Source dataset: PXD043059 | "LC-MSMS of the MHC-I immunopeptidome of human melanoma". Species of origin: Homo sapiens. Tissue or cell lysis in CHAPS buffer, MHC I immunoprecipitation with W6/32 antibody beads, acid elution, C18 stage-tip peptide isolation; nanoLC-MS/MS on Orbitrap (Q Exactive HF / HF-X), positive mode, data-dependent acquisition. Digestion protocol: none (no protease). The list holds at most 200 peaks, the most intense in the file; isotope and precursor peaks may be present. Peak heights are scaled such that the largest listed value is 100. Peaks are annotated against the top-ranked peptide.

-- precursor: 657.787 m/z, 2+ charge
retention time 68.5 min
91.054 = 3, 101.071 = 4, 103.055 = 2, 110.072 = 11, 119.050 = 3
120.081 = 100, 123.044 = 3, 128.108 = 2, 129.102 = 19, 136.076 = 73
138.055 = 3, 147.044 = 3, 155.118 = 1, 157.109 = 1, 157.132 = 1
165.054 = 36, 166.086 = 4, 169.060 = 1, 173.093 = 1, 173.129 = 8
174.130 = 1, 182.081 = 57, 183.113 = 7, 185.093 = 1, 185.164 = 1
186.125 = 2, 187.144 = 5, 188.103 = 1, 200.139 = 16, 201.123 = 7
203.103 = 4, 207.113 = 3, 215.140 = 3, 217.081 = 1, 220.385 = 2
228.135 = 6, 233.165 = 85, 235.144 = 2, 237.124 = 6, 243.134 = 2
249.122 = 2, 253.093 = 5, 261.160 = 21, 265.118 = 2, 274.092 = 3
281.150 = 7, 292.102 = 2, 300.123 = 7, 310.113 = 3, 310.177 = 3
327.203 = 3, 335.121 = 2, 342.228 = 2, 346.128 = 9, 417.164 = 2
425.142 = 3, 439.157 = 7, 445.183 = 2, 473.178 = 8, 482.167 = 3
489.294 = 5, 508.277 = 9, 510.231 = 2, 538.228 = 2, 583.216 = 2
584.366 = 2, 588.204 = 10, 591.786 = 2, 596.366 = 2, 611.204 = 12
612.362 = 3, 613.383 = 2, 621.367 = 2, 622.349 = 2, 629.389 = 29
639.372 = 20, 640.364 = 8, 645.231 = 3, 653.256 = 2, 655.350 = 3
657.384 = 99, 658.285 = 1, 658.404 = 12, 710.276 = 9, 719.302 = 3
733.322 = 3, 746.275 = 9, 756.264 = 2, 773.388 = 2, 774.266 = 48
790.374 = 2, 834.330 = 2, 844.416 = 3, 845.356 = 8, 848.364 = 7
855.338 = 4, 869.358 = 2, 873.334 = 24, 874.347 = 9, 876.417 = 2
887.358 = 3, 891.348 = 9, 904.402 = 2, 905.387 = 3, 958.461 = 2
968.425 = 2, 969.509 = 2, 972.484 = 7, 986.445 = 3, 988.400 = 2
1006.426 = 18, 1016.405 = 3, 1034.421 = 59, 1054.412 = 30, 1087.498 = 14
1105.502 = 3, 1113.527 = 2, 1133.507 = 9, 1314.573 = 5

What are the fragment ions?
182.081 = y_1 +Y; 281.150 = y_2 +V; 719.302 = y_6; 834.330 = y_7 +D; 891.348 = y_8 +G; 1054.412 = y_9 +Y; 261.160 = b_2 +FL; 733.322 = b_6; 848.364 = b_7 +D; 905.387 = b_8 +G; 1034.421 = b_9 +E; 1133.507 = b_10 +V; 873.334 = y_8-H2O; 887.358 = b_8-H2O; 1016.405 = b_9-H2O; 233.165 = a_2; 1006.426 = a_9; 1105.502 = a_10; 1314.573 = p; 253.093 = internal DH; 310.113 = internal GDH; 425.142 = internal GDHD; 439.157 = internal HDGE; 473.178 = internal YGDH; 110.072 = imm. H; 120.081 = imm. F; 136.076 = imm. Y

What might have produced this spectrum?
1. FLYGDHDGEVY (99%)

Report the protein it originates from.
Structural maintenance of chromosomes flexible hinge domain-containing protein 1 (SMCHD1, A6NHR9), residues 632 to 642.